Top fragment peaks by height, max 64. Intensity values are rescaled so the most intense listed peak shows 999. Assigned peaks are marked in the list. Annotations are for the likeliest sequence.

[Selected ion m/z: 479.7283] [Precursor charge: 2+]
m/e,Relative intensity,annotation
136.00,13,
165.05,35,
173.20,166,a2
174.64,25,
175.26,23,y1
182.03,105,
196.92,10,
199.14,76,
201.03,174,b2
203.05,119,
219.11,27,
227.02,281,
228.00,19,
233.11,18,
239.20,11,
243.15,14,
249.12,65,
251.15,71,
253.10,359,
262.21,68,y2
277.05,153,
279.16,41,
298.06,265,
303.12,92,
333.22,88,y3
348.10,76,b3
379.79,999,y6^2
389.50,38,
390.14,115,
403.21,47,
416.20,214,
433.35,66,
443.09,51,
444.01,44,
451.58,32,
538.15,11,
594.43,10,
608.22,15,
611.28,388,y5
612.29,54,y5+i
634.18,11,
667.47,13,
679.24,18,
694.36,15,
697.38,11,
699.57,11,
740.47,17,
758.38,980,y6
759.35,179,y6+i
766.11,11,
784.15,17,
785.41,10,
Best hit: SLFM(ox)MASR
Match confidence: 60%
Close rivals: SLFMM(ox)ASR (40%)
Protein: Teichoic acid poly(glycerol phosphate) polymerase (tagF, P13485); Residues: 369-376; Neutral mass: 957.442 Da

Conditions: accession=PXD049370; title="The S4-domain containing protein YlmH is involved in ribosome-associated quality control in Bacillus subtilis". Sample: Bacillus subtilis subsp. subtilis str. 168. Conditions of this sample: strain: 168; material: cells; medium: LB; extract: anti-FLAG affinity pull-down, in-gel tryptic digest. Proteolysis: trypsin. The experiment used Q Exactive Plus as its mass spectrometer. Low-resolution MS/MS; allow 0.5 m/z on fragment masses.